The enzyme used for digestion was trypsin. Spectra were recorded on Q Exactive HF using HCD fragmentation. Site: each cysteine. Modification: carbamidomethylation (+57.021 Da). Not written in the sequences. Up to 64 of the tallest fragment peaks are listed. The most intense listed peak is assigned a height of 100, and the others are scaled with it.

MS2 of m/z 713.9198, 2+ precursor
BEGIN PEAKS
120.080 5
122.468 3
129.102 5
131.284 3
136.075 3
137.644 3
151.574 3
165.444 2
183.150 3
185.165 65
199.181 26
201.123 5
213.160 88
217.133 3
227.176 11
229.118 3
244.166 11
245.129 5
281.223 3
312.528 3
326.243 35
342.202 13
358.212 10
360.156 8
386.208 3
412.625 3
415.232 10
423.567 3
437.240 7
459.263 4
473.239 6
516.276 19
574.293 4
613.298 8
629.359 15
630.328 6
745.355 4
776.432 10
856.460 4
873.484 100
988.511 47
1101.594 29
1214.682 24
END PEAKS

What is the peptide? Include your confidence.
VILIDPFLTGNPK
Certainty: almost certain

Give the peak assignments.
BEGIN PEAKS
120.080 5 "F immonium"
122.468 3 "?"
129.102 5 "y1-H2O"
131.284 3 "?"
136.075 3 "?"
137.644 3 "?"
151.574 3 "?"
165.444 2 "?"
183.150 3 "?"
185.165 65 "a2"
199.181 26 "int(IL-CO)"
201.123 5 "int(ID-CO)"
213.160 88 "b2"
217.133 3 "int(PF-CO)"
227.176 11 "int(IL)"
229.118 3 "int(ID)"
244.166 11 "y2"
245.129 5 "int(PF)"
281.223 3 "?"
312.528 3 "?"
326.243 35 "b3"
342.202 13 "int(LID)"
358.212 10 "y3"
360.156 8 "int(DPF)"
386.208 3 "?"
412.625 3 "?"
415.232 10 "y4"
423.567 3 "?"
437.240 7 "y8^2+"
459.263 4 "int(PFLT)"
473.239 6 "int(IDPF)"
516.276 19 "y5"
574.293 4 "?"
613.298 8 "?"
629.359 15 "y6"
630.328 6 "int(PFLTGN)"
745.355 4 "?"
776.432 10 "y7"
856.460 4 "y8-NH3"
873.484 100 "y8"
988.511 47 "y9"
1101.594 29 "y10"
1214.682 24 "y11"
END PEAKS

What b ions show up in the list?
b2 and b3.